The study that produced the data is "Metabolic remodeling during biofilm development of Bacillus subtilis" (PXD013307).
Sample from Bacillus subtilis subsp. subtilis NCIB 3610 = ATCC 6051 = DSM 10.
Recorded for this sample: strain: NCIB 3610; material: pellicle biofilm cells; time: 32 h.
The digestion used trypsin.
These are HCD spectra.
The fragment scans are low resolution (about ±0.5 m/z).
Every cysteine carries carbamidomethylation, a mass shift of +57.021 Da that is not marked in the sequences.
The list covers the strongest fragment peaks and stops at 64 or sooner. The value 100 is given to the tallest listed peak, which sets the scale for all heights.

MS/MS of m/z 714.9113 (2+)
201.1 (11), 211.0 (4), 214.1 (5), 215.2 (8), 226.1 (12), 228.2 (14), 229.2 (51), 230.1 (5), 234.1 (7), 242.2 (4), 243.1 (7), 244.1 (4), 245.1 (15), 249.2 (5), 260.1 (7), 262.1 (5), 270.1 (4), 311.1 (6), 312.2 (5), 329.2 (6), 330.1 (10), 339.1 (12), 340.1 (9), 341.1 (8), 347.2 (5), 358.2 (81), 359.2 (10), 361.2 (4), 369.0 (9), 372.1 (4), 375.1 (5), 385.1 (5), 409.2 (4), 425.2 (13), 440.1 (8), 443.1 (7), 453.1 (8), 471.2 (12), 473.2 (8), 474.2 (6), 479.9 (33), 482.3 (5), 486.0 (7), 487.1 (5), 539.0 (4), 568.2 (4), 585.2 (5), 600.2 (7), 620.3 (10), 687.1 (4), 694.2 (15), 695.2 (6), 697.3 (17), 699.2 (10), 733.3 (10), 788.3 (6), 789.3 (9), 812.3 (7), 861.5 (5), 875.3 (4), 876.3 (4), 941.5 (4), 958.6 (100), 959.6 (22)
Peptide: IDELPQLFNVLK
ID confidence: near certain, 99%
Error: +3.9 ppm
Share of listed intensity explained: 56%
Protein match: Putative undecaprenyl-phosphate N-acetylgalactosaminyl 1-phosphate transferase (tuaA, O32274)
Position in protein: 121-132
Taxon: Bacillus subtilis
Residues the ladder does not order: I1-D2, L11-K12
Peak assignments: y2 = 260.1, y3 = 359.2, y4 = 473.2, y5 = 620.3, y6 = 733.3, y7 = 861.5, y8 = 958.6, y8++ = 479.9, b2 = 229.2, b3 = 358.2, b4 = 471.2, b5 = 568.2, y2-H2O = 242.2, y2-NH3 = 243.1, y8-NH3 = 941.5, b2-H2O = 211.0, b4-H2O = 453.1, a2 = 201.1, a3 = 330.1, y8 isotope = 959.6